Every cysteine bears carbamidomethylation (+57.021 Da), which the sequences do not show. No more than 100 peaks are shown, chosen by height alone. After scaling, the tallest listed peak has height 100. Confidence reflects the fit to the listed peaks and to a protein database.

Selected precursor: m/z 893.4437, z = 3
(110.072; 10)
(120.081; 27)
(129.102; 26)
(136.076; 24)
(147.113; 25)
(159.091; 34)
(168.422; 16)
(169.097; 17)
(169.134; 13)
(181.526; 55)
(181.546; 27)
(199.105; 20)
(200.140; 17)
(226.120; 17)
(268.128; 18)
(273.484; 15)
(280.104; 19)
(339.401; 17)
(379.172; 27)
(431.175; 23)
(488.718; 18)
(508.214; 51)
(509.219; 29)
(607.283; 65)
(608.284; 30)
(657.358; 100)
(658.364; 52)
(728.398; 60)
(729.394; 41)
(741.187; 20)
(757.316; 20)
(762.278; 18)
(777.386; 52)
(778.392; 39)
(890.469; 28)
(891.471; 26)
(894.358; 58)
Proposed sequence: (+27.99)-HNVEVLGILSDDVETDSVAPGENLK, probability 40%
Assignments:
  657.36 y6
  607.28 b5
  728.40 y7
  658.36 y6 13C
  777.39 b7
  508.21 b4
  729.39 y7 13C
  778.39 b7 13C
  608.28 b5 13C
  509.22 b4 13C
  890.47 b8
  379.17 b3
  891.47 b8 13C
  129.10 y1-H2O
  147.11 y1
  431.18 int LSDD
  280.10 b2
  226.12 int APG
  169.10 int AP
  110.07 H immonium

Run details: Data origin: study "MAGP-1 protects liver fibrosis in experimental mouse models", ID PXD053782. Material from Mus musculus was analysed. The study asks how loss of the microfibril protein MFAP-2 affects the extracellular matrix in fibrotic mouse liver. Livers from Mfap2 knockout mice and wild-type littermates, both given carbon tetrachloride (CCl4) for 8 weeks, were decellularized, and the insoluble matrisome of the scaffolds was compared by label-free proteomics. Sample details: material: liver extracellular matrix scaffold; genotype: wild type (Mfap2+/+ littermate); treatment: carbon tetrachloride (CCl4) injection; time: 8 weeks of CCl4; extract: decellularized insoluble matrix, in-solution digest. The proteins had been digested by trypsin. Data were collected with HCD fragmentation on LTQ Orbitrap Elite.